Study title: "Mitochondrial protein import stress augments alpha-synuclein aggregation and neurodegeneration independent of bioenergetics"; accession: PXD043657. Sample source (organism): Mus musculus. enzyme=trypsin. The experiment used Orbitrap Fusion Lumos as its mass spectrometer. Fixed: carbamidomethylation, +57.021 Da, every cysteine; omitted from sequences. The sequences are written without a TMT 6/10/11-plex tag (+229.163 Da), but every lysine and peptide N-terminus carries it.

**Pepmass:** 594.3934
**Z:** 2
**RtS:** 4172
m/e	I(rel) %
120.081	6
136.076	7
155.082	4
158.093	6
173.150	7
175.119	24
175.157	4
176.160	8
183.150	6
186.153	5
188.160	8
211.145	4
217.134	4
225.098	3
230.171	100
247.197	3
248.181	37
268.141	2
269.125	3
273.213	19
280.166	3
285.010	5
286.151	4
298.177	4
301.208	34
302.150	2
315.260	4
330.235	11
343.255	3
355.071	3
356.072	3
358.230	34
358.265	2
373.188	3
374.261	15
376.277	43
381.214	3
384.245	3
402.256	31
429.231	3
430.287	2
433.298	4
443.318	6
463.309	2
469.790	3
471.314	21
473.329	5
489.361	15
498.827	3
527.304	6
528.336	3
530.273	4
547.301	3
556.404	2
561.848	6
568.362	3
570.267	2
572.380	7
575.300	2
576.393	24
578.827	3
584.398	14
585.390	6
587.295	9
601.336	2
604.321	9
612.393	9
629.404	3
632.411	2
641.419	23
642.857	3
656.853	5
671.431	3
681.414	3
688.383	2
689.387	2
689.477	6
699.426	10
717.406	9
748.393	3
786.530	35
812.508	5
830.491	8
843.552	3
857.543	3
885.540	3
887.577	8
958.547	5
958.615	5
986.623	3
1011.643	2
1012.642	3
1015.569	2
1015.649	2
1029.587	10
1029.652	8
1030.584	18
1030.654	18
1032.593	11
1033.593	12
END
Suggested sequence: ATPLSIK
Estimated confidence: firm
Mods: only the fixed ones | Theoretical neutral mass: 1186.7691 Da | Precursor error: +2.6 ppm | Share of listed intensity explained: 47% | Bonds covered: 6 of 6 | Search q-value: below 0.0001 | Protein's organism: Mus musculus | Order not shown by the fragments: none
Assignments:
230.171 → cleaved tag
273.213 → a1
280.166 → int PLS-H2O
298.177 → int PLS
301.208 → b1
358.265 → y1-H2O
374.261 → a2
376.277 → y1
384.245 → b2-H2O
402.256 → b2
471.314 → a3
489.361 → y2
576.393 → y3
584.398 → a4
585.390 → precursor-H2O²⁺
612.393 → b4
671.431 → a5
681.414 → b5-H2O
689.477 → y4
699.426 → b5
786.530 → y5
812.508 → b6
887.577 → y6